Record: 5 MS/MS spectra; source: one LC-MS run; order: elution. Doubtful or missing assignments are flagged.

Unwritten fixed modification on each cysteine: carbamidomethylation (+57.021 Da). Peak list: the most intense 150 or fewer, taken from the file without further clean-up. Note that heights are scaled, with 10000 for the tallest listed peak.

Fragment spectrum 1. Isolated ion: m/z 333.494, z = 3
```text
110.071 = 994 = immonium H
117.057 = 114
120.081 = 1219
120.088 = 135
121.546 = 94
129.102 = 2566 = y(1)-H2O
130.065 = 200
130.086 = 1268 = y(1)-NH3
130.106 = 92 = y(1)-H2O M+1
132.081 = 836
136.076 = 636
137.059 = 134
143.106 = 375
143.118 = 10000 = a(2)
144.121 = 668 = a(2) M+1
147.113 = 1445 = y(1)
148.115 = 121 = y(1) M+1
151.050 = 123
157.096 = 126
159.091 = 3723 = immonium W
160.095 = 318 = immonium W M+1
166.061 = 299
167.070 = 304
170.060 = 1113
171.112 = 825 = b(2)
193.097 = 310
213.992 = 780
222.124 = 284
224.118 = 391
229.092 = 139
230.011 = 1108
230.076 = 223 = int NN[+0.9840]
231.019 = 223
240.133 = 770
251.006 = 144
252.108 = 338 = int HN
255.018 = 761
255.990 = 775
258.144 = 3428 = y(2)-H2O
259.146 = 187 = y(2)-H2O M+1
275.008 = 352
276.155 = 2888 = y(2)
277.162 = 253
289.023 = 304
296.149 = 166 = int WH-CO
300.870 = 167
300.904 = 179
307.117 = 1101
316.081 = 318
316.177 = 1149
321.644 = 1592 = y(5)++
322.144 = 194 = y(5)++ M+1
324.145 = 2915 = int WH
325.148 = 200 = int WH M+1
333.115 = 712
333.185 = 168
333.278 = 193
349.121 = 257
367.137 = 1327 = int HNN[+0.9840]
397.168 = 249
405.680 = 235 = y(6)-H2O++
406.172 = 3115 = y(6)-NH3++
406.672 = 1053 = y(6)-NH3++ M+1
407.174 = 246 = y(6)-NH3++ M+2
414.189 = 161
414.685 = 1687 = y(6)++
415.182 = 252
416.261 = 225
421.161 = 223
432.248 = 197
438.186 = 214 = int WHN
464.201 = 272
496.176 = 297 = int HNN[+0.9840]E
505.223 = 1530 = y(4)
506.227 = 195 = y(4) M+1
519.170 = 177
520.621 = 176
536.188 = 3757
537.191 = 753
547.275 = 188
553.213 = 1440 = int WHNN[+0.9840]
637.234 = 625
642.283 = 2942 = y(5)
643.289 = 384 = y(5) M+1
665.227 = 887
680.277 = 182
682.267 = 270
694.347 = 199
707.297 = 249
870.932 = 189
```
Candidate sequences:
1) GIWHNN[+0.9840]EK 70%
2) GIWHN[+0.9840]NEK 30%
The site of the modification is ambiguous.
Protein: Creatine kinase U-type, mitochondrial (CKMT1A, P12532); Taxon: Homo sapiens

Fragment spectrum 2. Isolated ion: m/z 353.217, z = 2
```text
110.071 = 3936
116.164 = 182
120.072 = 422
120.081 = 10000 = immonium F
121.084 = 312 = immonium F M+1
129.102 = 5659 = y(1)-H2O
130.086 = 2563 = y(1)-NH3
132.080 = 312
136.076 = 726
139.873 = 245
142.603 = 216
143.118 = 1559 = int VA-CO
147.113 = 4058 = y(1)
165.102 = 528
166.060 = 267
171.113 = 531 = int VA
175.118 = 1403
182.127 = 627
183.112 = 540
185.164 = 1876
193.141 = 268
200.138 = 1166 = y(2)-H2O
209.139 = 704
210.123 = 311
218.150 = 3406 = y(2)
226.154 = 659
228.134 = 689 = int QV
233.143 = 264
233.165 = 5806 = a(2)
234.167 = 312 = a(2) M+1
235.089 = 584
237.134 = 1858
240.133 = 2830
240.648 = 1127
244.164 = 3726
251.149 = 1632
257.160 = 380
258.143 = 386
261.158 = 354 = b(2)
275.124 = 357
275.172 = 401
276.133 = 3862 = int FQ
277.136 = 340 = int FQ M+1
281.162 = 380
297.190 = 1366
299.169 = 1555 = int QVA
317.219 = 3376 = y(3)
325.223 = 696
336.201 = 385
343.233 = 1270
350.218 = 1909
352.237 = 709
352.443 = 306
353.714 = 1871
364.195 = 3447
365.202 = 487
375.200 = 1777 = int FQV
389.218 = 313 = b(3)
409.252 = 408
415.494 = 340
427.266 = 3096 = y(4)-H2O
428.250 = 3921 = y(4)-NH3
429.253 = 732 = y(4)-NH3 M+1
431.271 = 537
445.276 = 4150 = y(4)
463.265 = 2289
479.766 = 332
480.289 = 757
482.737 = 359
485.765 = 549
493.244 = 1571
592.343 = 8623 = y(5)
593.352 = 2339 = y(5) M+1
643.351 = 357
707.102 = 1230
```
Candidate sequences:
1) LFQVAK 99%
Elemental formula: C34H56N8O8; Bond coverage: 5 of 5; Protein: MICOS complex subunit MIC25 (CHCHD6, Q9BRQ6); Taxon: Homo sapiens

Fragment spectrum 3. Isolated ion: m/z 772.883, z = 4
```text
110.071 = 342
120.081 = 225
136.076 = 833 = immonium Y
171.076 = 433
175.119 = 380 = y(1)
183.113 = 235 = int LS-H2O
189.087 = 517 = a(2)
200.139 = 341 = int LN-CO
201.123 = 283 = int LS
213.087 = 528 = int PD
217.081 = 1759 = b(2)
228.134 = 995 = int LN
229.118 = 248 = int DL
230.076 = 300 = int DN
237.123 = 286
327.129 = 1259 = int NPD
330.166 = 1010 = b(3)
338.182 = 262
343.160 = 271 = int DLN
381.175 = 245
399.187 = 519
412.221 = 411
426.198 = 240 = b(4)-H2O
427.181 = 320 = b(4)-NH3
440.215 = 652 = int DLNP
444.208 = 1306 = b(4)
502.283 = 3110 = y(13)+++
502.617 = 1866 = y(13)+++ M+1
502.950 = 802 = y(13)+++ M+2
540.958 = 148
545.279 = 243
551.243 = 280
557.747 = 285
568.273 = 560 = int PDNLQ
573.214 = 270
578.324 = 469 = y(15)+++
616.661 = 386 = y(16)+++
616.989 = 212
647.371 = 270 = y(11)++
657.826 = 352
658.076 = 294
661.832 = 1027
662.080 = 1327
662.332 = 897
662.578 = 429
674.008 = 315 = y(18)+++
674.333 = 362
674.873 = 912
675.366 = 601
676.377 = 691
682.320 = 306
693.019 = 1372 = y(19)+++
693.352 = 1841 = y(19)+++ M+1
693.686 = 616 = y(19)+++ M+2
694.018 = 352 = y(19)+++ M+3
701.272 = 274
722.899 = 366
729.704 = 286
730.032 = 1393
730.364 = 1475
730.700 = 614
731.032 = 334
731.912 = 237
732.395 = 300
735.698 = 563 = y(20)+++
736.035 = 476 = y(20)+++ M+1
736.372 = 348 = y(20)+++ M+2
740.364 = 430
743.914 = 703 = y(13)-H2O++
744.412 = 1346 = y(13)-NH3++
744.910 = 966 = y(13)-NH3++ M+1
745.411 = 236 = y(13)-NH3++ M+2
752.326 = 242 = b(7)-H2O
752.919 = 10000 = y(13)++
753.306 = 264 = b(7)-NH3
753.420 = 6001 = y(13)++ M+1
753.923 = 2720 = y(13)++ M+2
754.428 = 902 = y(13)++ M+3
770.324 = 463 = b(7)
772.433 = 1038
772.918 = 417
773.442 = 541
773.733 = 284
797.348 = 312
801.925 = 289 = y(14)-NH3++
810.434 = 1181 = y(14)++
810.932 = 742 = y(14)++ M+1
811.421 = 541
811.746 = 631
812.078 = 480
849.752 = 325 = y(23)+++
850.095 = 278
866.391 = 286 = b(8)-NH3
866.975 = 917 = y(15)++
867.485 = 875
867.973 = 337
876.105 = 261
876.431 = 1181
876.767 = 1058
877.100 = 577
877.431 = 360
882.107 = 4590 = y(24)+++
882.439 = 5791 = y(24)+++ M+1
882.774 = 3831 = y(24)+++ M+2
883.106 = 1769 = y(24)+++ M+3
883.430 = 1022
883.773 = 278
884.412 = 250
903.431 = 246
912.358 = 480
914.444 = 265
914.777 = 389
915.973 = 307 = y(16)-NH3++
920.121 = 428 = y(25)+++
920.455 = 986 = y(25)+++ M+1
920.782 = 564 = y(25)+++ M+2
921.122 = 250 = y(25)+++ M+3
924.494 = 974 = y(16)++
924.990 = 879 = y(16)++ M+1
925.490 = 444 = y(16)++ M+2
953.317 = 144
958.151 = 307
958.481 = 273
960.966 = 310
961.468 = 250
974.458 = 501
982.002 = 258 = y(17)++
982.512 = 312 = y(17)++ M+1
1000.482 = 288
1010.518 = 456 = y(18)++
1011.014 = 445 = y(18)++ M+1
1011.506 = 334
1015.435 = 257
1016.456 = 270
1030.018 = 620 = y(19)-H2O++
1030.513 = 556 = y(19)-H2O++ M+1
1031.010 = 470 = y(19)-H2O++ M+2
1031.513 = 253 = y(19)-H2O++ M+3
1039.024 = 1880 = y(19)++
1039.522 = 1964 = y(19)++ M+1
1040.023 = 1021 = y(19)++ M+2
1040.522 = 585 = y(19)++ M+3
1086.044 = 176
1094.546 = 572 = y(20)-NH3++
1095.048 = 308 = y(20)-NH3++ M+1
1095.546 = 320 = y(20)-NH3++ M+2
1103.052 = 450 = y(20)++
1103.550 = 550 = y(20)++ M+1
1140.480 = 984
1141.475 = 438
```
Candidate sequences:
1) TDLNPDNLQGGDDLDPNYVLSSRVRTGR selected as M+1 90%
Elemental formula: C128H207N41O48; Bond coverage: 15 of 27; Protein: Creatine kinase B-type (CKB, P12277); Taxon: Homo sapiens

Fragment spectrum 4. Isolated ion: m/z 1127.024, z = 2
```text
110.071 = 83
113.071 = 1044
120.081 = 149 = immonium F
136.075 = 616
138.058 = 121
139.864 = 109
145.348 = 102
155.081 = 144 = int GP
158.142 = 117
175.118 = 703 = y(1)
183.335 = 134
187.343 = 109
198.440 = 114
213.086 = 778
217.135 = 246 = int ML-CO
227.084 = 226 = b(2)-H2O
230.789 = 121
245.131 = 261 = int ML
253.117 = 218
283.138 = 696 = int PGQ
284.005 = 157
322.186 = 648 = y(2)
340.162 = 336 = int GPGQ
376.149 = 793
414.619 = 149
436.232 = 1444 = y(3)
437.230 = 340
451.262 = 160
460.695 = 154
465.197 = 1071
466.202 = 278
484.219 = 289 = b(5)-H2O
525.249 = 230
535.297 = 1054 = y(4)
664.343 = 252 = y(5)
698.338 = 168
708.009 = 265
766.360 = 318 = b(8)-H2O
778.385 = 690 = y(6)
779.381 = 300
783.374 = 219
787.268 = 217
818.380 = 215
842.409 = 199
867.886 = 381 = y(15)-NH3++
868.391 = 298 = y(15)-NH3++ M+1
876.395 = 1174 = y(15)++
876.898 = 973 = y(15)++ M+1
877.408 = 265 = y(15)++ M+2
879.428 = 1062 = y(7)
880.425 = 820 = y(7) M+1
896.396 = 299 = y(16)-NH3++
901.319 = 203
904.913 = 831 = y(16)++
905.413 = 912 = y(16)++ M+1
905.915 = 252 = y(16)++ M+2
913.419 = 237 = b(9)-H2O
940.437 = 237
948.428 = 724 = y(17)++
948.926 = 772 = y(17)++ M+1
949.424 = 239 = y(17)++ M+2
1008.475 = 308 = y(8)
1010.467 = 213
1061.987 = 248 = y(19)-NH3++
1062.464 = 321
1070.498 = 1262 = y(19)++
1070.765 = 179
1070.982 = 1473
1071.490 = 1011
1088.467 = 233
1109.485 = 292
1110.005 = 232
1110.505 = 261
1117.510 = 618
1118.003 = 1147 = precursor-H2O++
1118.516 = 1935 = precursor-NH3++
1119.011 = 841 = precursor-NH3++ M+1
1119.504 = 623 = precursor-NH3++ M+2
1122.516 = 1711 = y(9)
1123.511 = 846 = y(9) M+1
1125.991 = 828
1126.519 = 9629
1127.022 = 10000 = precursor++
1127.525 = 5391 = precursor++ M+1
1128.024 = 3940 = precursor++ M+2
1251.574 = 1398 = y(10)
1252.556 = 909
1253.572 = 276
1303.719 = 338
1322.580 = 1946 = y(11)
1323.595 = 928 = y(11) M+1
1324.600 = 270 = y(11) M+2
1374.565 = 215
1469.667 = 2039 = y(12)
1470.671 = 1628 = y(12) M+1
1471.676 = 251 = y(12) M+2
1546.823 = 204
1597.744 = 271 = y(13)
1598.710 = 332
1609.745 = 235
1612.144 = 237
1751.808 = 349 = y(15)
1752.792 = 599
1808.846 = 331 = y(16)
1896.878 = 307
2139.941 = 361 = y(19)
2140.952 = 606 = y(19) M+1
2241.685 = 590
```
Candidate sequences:
1) [+42.0106]-AMLSGPGQFAENETNEVNFR 90%
Elemental formula: C96H145N27O34S; Bond coverage: 17 of 19; Protein: Elongin-C (ELOC, Q15369); Taxon: Homo sapiens

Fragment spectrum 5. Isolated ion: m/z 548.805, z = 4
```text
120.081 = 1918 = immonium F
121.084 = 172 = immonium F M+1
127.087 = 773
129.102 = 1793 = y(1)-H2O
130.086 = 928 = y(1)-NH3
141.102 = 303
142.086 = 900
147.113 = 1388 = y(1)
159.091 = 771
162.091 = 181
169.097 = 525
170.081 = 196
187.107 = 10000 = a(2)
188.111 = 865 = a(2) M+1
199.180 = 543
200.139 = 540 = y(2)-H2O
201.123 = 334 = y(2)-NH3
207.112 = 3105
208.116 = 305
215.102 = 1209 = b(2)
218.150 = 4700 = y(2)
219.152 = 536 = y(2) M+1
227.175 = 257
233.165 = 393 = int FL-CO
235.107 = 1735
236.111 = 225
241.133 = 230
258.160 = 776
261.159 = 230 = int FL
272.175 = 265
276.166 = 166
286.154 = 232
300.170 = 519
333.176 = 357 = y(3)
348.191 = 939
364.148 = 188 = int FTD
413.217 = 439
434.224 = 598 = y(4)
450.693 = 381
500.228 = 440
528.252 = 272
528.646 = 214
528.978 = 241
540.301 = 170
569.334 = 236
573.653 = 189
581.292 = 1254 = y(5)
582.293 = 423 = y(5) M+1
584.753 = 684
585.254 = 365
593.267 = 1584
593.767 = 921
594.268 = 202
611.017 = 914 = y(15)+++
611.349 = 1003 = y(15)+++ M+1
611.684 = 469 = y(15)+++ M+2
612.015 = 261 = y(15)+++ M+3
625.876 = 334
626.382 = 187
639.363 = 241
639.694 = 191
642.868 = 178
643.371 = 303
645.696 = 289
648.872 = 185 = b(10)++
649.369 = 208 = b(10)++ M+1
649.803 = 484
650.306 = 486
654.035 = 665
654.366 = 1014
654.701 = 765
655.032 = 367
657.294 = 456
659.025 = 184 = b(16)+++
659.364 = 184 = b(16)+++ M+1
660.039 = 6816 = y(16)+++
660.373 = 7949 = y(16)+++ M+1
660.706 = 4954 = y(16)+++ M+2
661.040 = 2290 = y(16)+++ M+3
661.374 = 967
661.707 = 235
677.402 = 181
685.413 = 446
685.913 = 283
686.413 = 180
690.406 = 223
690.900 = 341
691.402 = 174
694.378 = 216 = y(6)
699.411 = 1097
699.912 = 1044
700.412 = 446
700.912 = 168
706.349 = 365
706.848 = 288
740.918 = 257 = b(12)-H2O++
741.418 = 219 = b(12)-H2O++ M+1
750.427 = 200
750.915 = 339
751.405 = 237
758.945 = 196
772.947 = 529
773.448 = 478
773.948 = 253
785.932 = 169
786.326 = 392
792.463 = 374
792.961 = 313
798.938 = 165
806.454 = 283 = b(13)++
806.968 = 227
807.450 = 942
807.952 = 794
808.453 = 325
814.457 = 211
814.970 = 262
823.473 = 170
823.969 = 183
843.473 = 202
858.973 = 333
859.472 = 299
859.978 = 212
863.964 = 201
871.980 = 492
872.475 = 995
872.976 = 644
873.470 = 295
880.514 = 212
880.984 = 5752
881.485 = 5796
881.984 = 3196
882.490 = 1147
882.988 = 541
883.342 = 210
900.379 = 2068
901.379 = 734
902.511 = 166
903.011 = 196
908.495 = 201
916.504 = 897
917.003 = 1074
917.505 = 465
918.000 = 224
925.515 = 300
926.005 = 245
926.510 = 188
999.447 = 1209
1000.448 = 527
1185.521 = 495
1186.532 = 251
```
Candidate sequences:
1) DVFLMIRRHKTTIFTDAK 99%
Elemental formula: C99H162N28O26S; Bond coverage: 9 of 17; Protein: Elongin-B (ELOB, Q15370); Taxon: Homo sapiens

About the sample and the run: Species: Homo sapiens. For digestion, trypsin was used. The fragmentation method was HCD.